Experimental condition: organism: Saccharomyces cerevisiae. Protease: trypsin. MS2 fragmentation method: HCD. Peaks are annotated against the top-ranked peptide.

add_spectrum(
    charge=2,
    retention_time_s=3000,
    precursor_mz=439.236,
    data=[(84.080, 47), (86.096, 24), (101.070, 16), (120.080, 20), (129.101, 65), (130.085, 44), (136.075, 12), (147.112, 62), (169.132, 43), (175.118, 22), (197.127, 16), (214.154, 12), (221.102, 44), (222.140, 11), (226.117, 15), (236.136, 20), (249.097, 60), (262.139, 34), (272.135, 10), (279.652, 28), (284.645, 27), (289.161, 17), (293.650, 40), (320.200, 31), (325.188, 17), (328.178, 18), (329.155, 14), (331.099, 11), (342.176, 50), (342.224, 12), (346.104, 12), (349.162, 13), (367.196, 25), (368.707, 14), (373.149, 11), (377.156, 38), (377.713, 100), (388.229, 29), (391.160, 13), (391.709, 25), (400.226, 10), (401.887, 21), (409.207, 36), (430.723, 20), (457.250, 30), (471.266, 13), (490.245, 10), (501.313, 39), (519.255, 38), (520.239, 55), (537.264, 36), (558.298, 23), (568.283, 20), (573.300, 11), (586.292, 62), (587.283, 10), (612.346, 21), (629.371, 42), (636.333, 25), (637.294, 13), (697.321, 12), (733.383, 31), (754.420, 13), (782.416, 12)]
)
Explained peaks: imm(L/I) (86.096), imm(Q) (101.070), y1 (175.118), a2 (221.102), b2 (249.097), y2-NH3 (272.135), y2 (289.161), a3 (349.162), b3 (377.156), y3 (388.229), parent-NH3++ (430.723), y4 (501.313), y5-NH3 (612.346), y5 (629.371)
Peptide: [-17.0265]-QHQLVNR
Confidence: 99%
Theoretical neutral mass: 876.4566 Da; Share of listed intensity explained: 23%; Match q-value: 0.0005; Neutral mass: 876.457 Da; Order taken from the database: Q1-H2
Likely interfering peptide: DGRKEPVQFDK (3+), giving y1 (147.112), y2 (262.139), b3 (329.155), y3 (409.207), b4 (457.250), y4 (537.264), b5 (586.292), y5 (636.333), y6 (733.383), b7 (782.416)